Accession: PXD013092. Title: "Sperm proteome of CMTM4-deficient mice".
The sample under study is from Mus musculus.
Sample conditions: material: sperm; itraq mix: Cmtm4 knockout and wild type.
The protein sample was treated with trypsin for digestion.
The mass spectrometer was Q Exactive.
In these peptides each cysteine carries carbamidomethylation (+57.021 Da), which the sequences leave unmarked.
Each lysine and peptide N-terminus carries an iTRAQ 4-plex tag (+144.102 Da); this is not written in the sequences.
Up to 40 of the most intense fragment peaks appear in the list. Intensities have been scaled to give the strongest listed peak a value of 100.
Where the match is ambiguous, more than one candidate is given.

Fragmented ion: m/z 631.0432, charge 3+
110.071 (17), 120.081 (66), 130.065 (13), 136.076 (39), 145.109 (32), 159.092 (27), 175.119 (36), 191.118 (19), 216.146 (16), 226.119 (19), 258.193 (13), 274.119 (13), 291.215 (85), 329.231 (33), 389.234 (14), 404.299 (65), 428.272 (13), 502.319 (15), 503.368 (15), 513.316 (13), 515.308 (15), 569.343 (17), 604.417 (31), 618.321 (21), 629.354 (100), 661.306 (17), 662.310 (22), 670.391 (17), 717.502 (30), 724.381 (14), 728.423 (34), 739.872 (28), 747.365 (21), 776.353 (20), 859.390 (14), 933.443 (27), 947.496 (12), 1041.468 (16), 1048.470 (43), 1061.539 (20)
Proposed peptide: IPVDTYNNILTVLK - 0.99
PTMs: only the fixed ones | Calculated mass: 1890.1070 Da | Precursor error: +0.4 ppm | Share of listed intensity explained: 35% | Cleavages seen: 10 of 13 | From protein: Vacuolar protein sorting-associated protein 35 (Vps35, Q9EQH3) | Protein positions: 404-417 | Species: Mus musculus | Order taken from the database: P2-D4, Y6-N7
Peak assignments: immonium Y 136.076 | intact tag 145.109 | b1 258.193 | y1 291.215 | y2 404.299 | y3 503.368 | b4 569.343 | y4 604.417 | b5 670.391 | y5 717.502 | b7 947.496 | b8 1061.539